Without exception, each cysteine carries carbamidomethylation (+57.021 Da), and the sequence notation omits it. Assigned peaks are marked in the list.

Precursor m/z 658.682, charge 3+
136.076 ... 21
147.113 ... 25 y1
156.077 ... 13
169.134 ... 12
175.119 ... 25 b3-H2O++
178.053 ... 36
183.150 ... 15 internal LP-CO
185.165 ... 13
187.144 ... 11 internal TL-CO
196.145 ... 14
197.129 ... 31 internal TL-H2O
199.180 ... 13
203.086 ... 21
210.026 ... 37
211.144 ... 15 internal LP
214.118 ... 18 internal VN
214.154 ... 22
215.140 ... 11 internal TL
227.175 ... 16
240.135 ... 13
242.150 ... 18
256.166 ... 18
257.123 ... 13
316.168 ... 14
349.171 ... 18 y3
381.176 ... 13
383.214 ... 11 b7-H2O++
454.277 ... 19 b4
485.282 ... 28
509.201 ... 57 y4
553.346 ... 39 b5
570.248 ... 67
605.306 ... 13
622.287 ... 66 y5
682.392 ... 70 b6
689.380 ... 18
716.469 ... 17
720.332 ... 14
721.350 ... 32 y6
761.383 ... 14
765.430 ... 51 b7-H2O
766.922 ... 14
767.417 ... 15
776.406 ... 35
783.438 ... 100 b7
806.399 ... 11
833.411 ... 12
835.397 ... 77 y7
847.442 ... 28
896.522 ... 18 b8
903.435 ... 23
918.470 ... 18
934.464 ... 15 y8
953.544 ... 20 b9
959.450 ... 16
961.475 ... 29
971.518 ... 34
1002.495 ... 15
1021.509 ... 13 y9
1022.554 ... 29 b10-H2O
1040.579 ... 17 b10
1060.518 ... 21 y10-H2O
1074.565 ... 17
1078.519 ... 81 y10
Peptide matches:
1) RLPSVETLGSVNVICSDK: 99%
PTMs: only the fixed ones; Calculated monoisotopic mass: 1973.0252 Da; Explained intensity: 55%; From protein: Calcium-transporting ATPase 1 (PMR1, P13586); Residues: 355-372; Observed mass: 1973.024 Da

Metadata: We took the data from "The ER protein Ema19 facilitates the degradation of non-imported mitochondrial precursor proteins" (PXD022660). Organisms in this study: Chlamydomonas reinhardtii and Saccharomyces cerevisiae. Experimental condition: material: cell lysate; medium: full medium with 2% glucose; extract: GFP-Trap co-immunoprecipitation, on-bead tryptic digest. The protease here was trypsin. Acquisition was done on Q Exactive HF. Charge deconvolution was applied to those fragments whose charge was readable.